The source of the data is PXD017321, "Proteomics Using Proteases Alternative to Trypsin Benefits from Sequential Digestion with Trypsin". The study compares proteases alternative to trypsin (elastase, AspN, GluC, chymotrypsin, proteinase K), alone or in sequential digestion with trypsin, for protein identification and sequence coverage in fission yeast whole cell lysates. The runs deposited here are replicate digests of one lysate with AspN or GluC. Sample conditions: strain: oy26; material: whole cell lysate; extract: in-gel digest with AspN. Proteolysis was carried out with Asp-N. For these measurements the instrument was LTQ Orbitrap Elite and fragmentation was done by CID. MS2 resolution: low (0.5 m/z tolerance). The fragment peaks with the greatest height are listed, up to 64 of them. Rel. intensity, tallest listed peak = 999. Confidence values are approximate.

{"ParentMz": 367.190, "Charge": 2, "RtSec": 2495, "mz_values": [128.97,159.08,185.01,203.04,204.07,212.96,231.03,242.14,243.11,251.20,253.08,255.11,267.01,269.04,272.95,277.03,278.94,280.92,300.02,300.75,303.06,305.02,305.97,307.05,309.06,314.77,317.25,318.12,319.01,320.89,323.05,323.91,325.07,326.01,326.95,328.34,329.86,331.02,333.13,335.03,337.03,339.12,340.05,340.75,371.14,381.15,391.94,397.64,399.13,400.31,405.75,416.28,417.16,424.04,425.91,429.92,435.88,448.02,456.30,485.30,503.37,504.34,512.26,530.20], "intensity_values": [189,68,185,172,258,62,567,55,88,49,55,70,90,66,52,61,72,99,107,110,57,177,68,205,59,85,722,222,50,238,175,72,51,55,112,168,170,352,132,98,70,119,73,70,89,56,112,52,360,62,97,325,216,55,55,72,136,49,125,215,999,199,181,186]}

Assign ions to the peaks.
204.07 y2, 317.25 y3, 416.28 y4, 503.37 y5, 231.03 b2, 318.12 b3, 530.20 b5, 485.30 y5-H2O, 212.96 b2-H2O, 300.02 b3-H2O, 399.13 b4-H2O, 512.26 b5-H2O, 203.04 a2, 400.31 b4-H2O M+1, 504.34 y5 M+1

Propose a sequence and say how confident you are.
DDSVIKG
Chance of being right: 99%